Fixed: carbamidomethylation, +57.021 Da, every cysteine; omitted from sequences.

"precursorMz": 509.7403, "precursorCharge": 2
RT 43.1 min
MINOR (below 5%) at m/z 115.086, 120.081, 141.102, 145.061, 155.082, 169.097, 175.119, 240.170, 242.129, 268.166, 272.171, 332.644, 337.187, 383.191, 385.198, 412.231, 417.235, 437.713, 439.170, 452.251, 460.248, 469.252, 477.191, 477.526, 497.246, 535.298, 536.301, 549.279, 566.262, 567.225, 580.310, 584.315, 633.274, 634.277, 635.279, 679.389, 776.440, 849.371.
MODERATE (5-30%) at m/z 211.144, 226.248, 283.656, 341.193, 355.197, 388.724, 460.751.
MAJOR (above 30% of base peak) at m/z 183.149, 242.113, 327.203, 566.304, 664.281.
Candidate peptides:
1. SGPIPGAPS(ph)R: 99%
Chemical formula: C40H68N13O16P | Calculated monoisotopic mass: 1017.4645 Da | Mass error: +1.6 ppm | Explained intensity: 89% | Cleavages seen: 6 of 9 | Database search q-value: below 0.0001 | Observed mass: 1017.466 Da | Residues whose order the peaks leave open: S1-G2, G6-A7, P8-S9
Explained peaks:
mz,ion
141.102,int AP-28
145.061,b2
155.082,int GP
169.097,int AP
175.119,y1
183.149,int PI-28
211.144,int PI
242.113,b3
268.166,int GPI
283.656,y6-98(2+)
327.203,a4
332.644,y6(2+)
337.187,b4-18
341.193,y3-98
355.197,b4
388.724,y8-98(2+)
412.231,y4-98
417.235,y9-98(2+)
437.713,y8(2+)
439.170,y3
452.251,b5
460.751,precursor-98(2+)
469.252,y5-98
566.304,y6-98
567.225,y5
580.310,b7
664.281,y6
679.389,y7-98
776.440,y8-98

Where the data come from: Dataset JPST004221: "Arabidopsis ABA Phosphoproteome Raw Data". organism=Arabidopsis thaliana. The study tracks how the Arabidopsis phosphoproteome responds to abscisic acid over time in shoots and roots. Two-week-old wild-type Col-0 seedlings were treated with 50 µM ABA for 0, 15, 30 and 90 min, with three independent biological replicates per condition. Sample conditions: strain: Col-0; genotype: wild type; material: root; treatment: abscisic acid (ABA); dose: 50 µM; time: 0 min; extract: phosphopeptide enrichment (HAMMOC). Proteolysis: trypsin. Instrument: Q Exactive (fragmentation by HCD).